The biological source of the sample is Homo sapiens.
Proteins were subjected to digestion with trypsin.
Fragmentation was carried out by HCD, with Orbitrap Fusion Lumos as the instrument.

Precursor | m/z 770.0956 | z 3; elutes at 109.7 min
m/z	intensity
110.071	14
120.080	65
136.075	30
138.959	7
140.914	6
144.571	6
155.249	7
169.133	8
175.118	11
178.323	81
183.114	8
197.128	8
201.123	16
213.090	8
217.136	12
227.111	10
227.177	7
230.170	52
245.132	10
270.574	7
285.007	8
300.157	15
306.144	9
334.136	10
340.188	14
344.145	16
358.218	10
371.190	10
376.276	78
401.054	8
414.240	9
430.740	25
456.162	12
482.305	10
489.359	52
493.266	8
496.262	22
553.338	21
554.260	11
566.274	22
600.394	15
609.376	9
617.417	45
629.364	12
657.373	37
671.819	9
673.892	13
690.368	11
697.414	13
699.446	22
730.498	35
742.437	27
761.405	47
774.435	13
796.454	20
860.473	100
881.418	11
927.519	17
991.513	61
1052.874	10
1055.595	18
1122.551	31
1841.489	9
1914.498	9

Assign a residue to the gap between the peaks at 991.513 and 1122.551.
They sit 131.038 apart, and that matches methionine (M) (residue mass 131.040).

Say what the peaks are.
376.28 [y1], 489.36 [y2], 617.42 [y3], 730.50 [y4], 774.44 [y11++], 690.37 [b4], 761.41 [b5], 860.47 [b6], 991.51 [b7], 1122.55 [b8], 600.39 [y3-NH3], 927.52 [b7-CH4SO], 344.15 [LDD internal], 230.17 [tag ion]

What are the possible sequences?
{"(tmt)-M(ox)VVDAVMMLDDLLQLK(tmt)": "very high"}

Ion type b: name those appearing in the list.
b4, b5, b6, b7 and b8.

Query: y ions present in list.
y1, y2, y3, y4 and y11.